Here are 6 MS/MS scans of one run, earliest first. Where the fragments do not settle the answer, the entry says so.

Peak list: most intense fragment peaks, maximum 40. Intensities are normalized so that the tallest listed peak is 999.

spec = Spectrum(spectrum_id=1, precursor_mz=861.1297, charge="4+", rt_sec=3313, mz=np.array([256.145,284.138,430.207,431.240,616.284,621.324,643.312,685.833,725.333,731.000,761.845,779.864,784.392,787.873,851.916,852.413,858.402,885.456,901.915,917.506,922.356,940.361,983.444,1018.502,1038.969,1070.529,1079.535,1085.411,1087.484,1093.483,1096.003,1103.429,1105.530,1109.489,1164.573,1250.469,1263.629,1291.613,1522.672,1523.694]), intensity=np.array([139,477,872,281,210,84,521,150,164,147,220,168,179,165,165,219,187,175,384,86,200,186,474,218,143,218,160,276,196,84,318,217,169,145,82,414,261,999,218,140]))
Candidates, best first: {"ASHFC[+57.0215]SYSYFPQYSGTSDDGINANKPDGQAR picked at isotope +1": "probable, 90%"}
Peaks accounted for:
431.240 y4
643.312 y6 +PD
885.456 y8 +NK
1070.529 y10 +NA
858.402 y17(2+)
901.915 y18(2+) +S
983.444 y19(2+) +Y
1096.003 y21(2+) +PQ
731.000 y21(3+)
940.361 b8
1103.429 b9 +Y
1038.969 y20-17(2+)
1087.484 y21-17(2+)
922.356 b8-18
1085.411 b9-18

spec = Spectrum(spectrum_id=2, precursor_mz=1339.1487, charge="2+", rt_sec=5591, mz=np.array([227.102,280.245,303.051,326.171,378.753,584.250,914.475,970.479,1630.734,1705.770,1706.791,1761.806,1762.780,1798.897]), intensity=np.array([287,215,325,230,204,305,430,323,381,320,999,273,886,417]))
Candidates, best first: {"FGMDVVLAHPEGYDVMPEVEEIAK picked at isotope +2": "uncertain, 60%"}
Peaks accounted for:
914.475 y8
1705.770 y15
970.479 b9
1630.734 b15
1761.806 b16 +M
584.250 PEVEE internal

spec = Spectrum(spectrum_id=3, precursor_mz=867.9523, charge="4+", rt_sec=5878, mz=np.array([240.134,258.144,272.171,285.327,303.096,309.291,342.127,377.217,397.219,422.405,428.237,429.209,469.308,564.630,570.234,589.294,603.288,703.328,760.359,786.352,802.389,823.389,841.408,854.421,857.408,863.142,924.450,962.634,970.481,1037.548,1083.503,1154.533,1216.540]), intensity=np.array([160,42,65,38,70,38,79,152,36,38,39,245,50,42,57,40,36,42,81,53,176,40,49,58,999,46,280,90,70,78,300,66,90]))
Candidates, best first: {"KLNIPIVAIVDTNC[+57.0215]NPDEIDYVIPGNDDAIR picked at isotope +2": "uncertain, 50%"}
Peaks accounted for:
589.294 y5
703.328 y6 +N
760.359 y7 +G
857.408 y8 +P
429.209 y8(2+)
970.481 y9 +I
469.308 b4
962.634 b9
342.127 PDE internal
570.234 PDEID internal

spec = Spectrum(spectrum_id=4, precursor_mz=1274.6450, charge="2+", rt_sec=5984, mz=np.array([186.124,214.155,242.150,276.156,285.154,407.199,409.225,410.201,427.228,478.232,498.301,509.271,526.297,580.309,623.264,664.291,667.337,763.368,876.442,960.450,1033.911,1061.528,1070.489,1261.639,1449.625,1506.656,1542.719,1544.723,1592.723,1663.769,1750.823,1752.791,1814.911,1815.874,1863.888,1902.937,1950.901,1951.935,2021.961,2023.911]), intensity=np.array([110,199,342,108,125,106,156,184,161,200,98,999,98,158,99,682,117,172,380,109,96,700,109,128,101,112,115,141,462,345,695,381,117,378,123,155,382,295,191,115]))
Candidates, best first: {"QIANVASISASDETVGQLVADAMEK picked at isotope +1": "secure, 99%"}
Peaks accounted for:
276.156 y2 +EK
407.199 y3 +M
478.232 y4 +A
664.291 y6 +AD
763.368 y7 +V
876.442 y8 +L
1061.528 y10 +GQ
1261.639 y12 +TV
1592.723 y15 +SDE
1663.769 y16 +A
1750.823 y17 +S
1863.888 y18 +I
1950.901 y19 +S
2021.961 y20 +A
242.150 b2 +QI
427.228 b4 +AN
526.297 b5 +V
409.225 b4-18
410.201 b4-17
509.271 b5-17
580.309 b6-17
667.337 b7-17
214.155 a2
498.301 a5
285.154 ANV internal

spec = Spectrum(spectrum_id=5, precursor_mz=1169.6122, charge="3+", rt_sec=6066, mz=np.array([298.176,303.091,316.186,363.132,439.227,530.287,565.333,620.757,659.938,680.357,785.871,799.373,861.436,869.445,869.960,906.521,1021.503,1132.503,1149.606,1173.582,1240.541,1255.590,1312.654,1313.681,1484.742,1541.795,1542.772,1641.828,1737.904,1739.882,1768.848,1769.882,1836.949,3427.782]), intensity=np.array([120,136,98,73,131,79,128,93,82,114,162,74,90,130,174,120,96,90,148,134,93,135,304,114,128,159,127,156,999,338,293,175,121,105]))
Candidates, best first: {"TITVDGDAC[+57.0215]AKPQNVVVPVGTAYQDILDYVGVK picked at isotope +1": "probable, 90%"}
Peaks accounted for:
565.333 y5
680.357 y6 +D
906.521 y8 +IL
1149.606 y10 +QD
1312.654 y11 +Y
1484.742 y13 +TA
1541.795 y14 +G
1737.904 y16 +PV
869.445 y16(2+)
1836.949 y17 +V
316.186 b3 +TIT
530.287 b5 +VD
1132.503 b11
785.871 b15(2+)
1768.848 b17 +VV
298.176 b3-18
439.227 PQNV internal

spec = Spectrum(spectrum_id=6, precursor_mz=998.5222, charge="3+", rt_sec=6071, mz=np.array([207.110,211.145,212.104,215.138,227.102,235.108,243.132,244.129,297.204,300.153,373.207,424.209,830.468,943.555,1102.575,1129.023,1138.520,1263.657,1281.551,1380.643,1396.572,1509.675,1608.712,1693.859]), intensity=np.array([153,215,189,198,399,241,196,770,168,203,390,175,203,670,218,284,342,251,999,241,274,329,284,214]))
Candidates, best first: {"GIYKPVATILTQVVIDPYDDAFAEPEK picked at isotope +1": "favoured, 80%", "GIYKPVATILTQ[+0.9840]VVIDPYDDAFAEPEK": "outside chance, 5%"}
The extra dalton could be deamidation or an isotope peak.
Peaks accounted for for the leading candidate:
373.207 y3 +PEK
1281.551 y11
1396.572 y12 +D
1509.675 y13 +I
1608.712 y14 +V
830.468 b8
943.555 b9 +I
215.138 TI internal
227.102 EP internal

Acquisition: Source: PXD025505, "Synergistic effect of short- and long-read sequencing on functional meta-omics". The study compares short-read, long-read and hybrid metagenomic assemblies for gene and protein prediction. For one human fecal sample from a healthy volunteer, metatranscriptomic and metaproteomic data were used to check the metagenome-based protein predictions. The single metaproteomic run is searched against the predicted protein databases. Proteins co-extracted from frozen feces (Qiagen AllPrep, APP buffer precipitation); 1 µg run into one SDS gel band, in-gel reduction, alkylation and trypsin digestion; nanoLC-MS/MS with a 120 min gradient on a Q Exactive HF, data-dependent top-10. Sample conditions: organism: human gut metagenome; material: feces; clinical group: healthy; extract: protein fraction from sequential DNA/RNA/protein extraction, in-gel tryptic digest. The peptides result from digestion with trypsin. The measurements were made on Q Exactive HF.